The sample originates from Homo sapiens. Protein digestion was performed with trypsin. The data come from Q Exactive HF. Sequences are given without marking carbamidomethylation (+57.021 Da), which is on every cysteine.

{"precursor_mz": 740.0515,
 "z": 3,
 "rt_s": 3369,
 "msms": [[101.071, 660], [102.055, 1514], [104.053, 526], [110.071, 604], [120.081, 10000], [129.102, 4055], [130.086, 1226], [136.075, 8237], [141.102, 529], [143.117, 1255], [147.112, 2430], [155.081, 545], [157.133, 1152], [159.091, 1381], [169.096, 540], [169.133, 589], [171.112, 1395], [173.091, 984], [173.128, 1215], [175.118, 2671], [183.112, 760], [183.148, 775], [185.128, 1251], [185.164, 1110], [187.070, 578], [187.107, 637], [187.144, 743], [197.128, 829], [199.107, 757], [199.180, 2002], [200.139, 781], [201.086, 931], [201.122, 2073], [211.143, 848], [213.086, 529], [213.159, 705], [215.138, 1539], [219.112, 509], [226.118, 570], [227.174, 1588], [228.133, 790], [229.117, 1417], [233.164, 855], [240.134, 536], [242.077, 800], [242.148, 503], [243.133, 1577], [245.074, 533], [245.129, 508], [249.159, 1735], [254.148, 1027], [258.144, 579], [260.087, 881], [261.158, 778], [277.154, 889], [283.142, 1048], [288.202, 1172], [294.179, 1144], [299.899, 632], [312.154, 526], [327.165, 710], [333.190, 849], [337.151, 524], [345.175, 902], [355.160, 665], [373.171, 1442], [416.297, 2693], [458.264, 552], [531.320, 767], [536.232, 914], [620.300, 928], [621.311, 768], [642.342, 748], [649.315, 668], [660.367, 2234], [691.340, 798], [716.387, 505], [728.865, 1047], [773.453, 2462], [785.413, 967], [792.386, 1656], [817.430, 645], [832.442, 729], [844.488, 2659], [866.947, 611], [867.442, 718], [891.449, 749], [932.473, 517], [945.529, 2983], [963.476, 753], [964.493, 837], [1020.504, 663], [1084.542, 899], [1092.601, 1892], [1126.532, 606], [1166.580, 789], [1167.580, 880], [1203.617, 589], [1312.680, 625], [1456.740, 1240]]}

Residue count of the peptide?
20 amino acid residues.

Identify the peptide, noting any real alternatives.
1. IDSGLYLGSGYFTAIQ[Deamidated]N[Deamidated]LRK (99%)

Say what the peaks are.
y1 147.11 | y3 416.30 | y4 531.32 | y5 660.37 | y6 773.45 | y7 844.49 | y8 945.53 | y9 1092.60 | y11 1312.68 | y13 1456.74 | y13 2+ 728.87 | y14 2+ 785.41 | y15 2+ 866.95 | b2 229.12 | b4 373.17 | b6 649.32 | b10 963.48 | b11 1126.53 | y1-H2O 129.10 | y1-NH3 130.09 | y3-NH3 2+ 200.14 | b4-H2O 355.16 | a2 201.12 | a4 345.18 | int GL-CO 143.12 | int TA-H2O 155.08 | int AI-CO 157.13 | int GL 171.11 | int TA 173.09 | int AI 185.13 | int IQ[Deamidated]-CO 215.14 | int SGL-H2O 240.13 | int DSG-H2O 242.08 | int IQ[Deamidated] 243.13 | int Q[Deamidated]N[Deamidated] 245.07 | int LY-CO 249.16 | int SGL 258.14 | int DSG 260.09 | int LY 277.15 | Imm-F 120.08 | Imm-Y 136.08 | y15 2+ iso1 867.44